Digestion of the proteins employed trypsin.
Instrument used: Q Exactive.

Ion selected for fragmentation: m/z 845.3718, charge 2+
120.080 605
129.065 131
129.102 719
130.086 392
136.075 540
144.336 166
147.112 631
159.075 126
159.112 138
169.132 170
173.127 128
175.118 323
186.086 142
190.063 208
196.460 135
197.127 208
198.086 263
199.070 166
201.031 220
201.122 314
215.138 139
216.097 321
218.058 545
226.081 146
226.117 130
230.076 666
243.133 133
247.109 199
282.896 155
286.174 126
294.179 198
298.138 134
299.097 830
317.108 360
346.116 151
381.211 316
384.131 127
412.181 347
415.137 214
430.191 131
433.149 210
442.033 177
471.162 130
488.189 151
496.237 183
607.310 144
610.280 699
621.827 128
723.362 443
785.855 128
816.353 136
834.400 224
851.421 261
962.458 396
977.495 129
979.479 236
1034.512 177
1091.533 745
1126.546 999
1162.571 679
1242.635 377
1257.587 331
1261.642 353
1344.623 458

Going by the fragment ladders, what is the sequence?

The precursor ion at m/z 845.3718 carries charge 2+, so its neutral mass is 1688.729 Da.

The y ladder begins at 19.018 (water plus a proton) and is read from the C-terminus:
y1 147.112: +128.094 = K
y2 294.179: +147.067 = F
y3 381.211: +87.032 = S
y4 496.237: +115.026 = D
y5 610.280: +114.043 = N
y6 723.362: +113.082 = L/I
y7 851.421: +128.059 = Q
y8 979.479: +128.058 = Q
y9 1126.546: +147.067 = F
y10 1257.587: +131.041 = M
y11 1344.623: +87.036 = S
MH+ exceeds the last y ion by 345.11, corresponding to unidentified residues

Beginning at a proton (1.007), read the b ions from the N-terminus:
b2 218.058: +217.051 = a mass that would fit C(+57.02) + G
b3 346.116: +128.058 = Q
b4 433.149: +87.033 = S

These singly charged ions give only part of the sequence: (217.051 Da)QSMFQQLNDSFK. L is written for L/I.

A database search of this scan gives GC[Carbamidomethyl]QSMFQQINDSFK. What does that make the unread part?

GC[Carbamidomethyl] weighs 217.052, for the gap of 217.051.
Total: 1688.729 Da calculated, 1688.729 Da from the precursor.

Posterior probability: 99%
Labelled peaks: immonium F = 120.080, y(1)-H2O = 129.102, y(1)-NH3 = 130.086, y(1) = 147.112, a(2) = 190.063, internal QS-H2O = 198.086, internal QS = 216.097, b(2) = 218.058, y(2) = 294.179, b(3) = 346.116, y(3) = 381.211, b(4)-H2O = 415.137, b(4) = 433.149, y(4) = 496.237, y(5) = 610.280, y(6) = 723.362, y(7)-NH3 = 834.400, y(7) = 851.421, y(8)-NH3 = 962.458, y(8) = 979.479, y(9) = 1126.546, y(10) = 1257.587, y(11) = 1344.623
Apparently also in the isolation window: NDSIVAGGGAIEMELSK (2+, m/z 845.92): b(2) = 230.076, b(3) = 317.108, b(4) = 430.191, y(5) = 607.310, y(9) = 977.495, y(10) = 1034.512, y(11) = 1091.533, y(12) = 1162.571, y(13) = 1261.642